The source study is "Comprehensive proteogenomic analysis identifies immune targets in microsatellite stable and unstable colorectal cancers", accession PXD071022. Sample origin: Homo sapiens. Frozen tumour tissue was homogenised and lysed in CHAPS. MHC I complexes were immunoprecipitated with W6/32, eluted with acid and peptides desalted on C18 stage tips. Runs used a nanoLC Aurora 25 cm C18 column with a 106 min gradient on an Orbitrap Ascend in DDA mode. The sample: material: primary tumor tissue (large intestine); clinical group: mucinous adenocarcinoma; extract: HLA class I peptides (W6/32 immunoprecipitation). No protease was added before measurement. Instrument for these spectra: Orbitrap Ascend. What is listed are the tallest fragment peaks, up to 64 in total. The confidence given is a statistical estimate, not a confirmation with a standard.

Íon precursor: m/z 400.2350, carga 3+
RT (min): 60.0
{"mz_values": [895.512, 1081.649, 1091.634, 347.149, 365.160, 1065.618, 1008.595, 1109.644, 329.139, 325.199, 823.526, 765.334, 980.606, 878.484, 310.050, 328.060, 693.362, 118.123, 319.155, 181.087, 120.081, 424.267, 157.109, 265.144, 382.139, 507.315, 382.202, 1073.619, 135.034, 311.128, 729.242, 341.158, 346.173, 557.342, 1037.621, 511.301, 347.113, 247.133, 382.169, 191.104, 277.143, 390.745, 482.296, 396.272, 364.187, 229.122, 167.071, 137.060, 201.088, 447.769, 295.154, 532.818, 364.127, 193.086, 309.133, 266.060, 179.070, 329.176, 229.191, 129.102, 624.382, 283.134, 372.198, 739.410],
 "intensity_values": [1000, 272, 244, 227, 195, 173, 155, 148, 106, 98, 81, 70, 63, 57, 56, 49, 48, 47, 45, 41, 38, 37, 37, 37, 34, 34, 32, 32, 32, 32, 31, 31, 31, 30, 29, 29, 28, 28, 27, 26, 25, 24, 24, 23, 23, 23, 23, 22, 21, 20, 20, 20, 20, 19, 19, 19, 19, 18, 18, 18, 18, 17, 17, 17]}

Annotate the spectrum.
mz,ion
191.10,y2
325.20,b3
390.75,b7(2+)
396.27,a4
424.27,b4
511.30,b5
624.38,b6
878.48,b8-17
895.51,b8
980.61,a9
1008.60,b9
1081.65,a10
1091.63,b10-18
1109.64,b10

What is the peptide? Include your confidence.
RPAVSLRDITA (99%)

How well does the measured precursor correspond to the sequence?
Theory gives m/z 400.2349; the error is then +0.2 ppm.

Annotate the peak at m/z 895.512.
m/z 895.512 is labelled b8, which refers to the first 8 residues (RPAVSLRD), charge 1+.

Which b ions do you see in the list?
b3, b4, b5, b6, b7, b8, b9 and b10.